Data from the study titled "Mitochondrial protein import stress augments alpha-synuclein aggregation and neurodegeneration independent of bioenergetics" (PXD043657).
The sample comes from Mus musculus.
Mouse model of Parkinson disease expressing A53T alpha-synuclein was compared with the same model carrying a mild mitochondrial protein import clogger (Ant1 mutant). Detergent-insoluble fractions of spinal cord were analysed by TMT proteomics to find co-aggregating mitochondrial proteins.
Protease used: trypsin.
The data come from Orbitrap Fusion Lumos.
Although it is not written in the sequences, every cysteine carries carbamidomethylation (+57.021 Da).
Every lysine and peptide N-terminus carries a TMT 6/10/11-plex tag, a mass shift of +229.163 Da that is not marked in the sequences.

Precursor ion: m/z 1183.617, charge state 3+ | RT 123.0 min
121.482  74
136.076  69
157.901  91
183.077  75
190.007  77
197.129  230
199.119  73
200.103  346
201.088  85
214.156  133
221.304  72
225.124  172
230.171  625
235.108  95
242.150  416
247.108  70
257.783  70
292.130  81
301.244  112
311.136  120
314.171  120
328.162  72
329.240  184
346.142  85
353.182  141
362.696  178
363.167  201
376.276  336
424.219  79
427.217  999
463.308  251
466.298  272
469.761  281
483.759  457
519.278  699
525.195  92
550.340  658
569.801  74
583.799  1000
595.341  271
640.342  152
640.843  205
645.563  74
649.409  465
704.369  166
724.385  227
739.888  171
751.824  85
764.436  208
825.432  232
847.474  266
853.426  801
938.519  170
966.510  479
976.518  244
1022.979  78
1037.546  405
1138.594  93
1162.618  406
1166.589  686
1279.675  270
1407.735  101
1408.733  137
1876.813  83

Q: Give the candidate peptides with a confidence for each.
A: VHEEEIAELQAQIQYAQISVEM(+15.99)DVSSK [99%]

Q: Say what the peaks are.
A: immonium Y = 136.076; int AE-H2O = 183.077; int QA = 200.103; int AE = 201.088; int LQ-CO = 214.156; tag ion = 230.171; int YA = 235.108; int LQ = 242.150; int QY = 292.130; a1 = 301.244; int EIA = 314.171; int QAQ = 328.162; b1 = 329.240; b4^2 = 362.696; int QYA = 363.167; y1 = 376.276; b5^2 = 427.217; y2 = 463.308; b2 = 466.298; b6^2 = 483.759; b7^2 = 519.278; int HEEE = 525.195; y3 = 550.340; b8^2 = 583.799; b3 = 595.341; b9^2 = 640.342; b9^2+i = 640.843; y4 = 649.409; b10^2 = 704.369; b4 = 724.385; b11^2 = 739.888; y5 = 764.436; a5 = 825.432; y6-CH4SO = 847.474; b5 = 853.426; a6 = 938.519; b6 = 966.510; y7-CH4SO = 976.518; b7 = 1037.546; a8 = 1138.594; y9-CH4SO = 1162.618; b8 = 1166.589; b9 = 1279.675; b10 = 1407.735; b10+i = 1408.733

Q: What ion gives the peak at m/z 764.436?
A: m/z 764.436, ion y5, the last 5 residues (DVSSK), charge 1+.

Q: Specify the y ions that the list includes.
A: y1, y2, y3, y4 and y5.

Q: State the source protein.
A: Neurofilament light polypeptide (Nefl, P08551), residues 226 to 252.